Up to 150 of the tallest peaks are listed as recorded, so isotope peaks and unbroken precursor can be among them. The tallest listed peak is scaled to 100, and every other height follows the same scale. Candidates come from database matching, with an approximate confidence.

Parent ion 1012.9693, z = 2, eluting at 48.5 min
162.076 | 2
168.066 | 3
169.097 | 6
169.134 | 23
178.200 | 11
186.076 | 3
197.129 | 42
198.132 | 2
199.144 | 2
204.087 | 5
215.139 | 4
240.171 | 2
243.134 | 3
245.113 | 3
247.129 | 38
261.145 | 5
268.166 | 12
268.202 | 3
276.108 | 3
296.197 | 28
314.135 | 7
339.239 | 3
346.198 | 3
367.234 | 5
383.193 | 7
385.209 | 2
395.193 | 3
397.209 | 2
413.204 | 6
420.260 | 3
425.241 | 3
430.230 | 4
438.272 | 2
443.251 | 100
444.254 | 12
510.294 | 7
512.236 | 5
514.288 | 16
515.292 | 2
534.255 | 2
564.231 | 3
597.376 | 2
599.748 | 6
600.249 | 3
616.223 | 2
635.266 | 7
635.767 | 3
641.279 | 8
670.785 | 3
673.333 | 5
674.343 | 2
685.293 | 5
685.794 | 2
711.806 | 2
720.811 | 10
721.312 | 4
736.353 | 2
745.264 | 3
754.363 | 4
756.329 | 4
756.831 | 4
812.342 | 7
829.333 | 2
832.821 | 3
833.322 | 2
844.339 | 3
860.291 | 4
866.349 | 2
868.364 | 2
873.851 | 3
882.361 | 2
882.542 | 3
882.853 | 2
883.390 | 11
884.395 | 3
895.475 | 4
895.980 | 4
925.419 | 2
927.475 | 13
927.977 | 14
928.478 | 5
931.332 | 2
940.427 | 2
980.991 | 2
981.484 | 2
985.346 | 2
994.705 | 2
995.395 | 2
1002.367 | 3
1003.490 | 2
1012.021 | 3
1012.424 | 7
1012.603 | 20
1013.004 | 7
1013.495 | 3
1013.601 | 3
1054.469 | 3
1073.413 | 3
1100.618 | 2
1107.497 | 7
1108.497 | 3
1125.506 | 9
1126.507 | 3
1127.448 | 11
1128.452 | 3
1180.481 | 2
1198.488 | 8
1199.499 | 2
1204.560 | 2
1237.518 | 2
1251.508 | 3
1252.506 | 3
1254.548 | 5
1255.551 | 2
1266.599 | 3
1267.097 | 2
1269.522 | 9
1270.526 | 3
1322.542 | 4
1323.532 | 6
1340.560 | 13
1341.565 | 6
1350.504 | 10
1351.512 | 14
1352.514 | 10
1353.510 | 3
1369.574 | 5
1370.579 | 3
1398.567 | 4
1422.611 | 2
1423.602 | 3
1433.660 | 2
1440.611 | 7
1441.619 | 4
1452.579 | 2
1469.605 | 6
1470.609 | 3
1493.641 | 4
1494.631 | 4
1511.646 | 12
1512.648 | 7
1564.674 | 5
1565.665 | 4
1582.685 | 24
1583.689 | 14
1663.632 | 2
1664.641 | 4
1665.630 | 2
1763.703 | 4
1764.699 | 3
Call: EIPAVDEEGNAEDAAAPVVE
Estimated probability: 99%
PTMs: none
Chemical formula: C85H133N21O36
Theoretical neutral mass: 2023.9222 Da
Error: +0.9 ppm
Share of listed intensity explained: 42%
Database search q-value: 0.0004
Species: Physcomitrium patens
Neutral mass: 2023.924 Da
Peak labels:
215.14  a2
243.13  b2
247.13  y2
268.17  internal PAV
296.20  internal PVV
346.20  y3
367.23  internal APVV
383.19  internal PAVD
425.24  y4-H2O
443.25  y4
444.25  y4+i
510.29  b5
512.24  internal PAVDE
514.29  y5
515.29  y5+i
641.28  internal PAVDEE
736.35  b7-H2O
754.36  b7
940.43  b9
1054.47  b10
1107.50  b11-H2O
1108.50  b11-H2O+i
1125.51  b11
1126.51  b11+i
1237.52  b12-NH3
1254.55  b12
1255.55  b12+i
1369.57  b13
1370.58  b13+i
1422.61  b14-H2O
1440.61  b14
1441.62  b14+i
1493.64  b15-H2O
1511.65  b15
1512.65  b15+i
1564.67  b16-H2O
1565.67  b16-H2O+i
1582.69  b16
1583.69  b16+i

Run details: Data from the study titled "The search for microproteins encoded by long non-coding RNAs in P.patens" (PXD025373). The sample analysed here came from Physcomitrium patens. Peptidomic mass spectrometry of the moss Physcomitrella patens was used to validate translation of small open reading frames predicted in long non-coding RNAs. Experimental condition: material: gametophore; extract: endogenous peptides. Keep in mind that nobody digested this sample with a protease before measuring it. Acquisition details: instrument Q Exactive HF, fragmentation HCD.